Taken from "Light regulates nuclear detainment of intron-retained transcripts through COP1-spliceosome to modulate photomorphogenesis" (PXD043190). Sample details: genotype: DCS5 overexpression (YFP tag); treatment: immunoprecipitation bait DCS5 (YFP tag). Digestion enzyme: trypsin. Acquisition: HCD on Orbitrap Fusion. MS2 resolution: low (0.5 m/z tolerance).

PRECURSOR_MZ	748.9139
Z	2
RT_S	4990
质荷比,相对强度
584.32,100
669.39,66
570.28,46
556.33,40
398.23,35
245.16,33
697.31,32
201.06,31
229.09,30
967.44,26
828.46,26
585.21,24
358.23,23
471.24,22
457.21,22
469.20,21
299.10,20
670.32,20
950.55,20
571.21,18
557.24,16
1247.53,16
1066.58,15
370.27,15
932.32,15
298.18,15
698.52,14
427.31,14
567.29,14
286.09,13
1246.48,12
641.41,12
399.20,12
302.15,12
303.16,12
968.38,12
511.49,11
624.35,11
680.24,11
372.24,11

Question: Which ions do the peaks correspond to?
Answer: 245.16 (y_2 +LL); 828.46 (y_8); 298.18 (b_3 +VVV); 427.31 (b_4 +E); 556.33 (b_5 +E); 669.39 (b_6 +L); 967.44 (b_9 +PSN); 1066.58 (b_10 +V); 950.55 (b_9-17); 641.41 (a_6); 557.24 (b_5 isotope); 670.32 (b_6 isotope); 968.38 (b_9 isotope)

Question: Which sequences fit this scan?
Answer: VVVEELPSNVADLL
Estimated probability: 0.99

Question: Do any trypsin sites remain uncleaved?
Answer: Missed sites: 0.

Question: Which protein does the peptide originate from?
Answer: Eukaryotic initiation factor 4A-1 (EIF4A1, P41376), residues 399 to 412 (shared; other genes: 7).

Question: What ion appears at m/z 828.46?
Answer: m/z 828.46 represents y_8, namely the last 8 residues (PSNVADLL), charge 1+.

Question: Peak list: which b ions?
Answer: b3, b4, b5, b6, b9 and b10.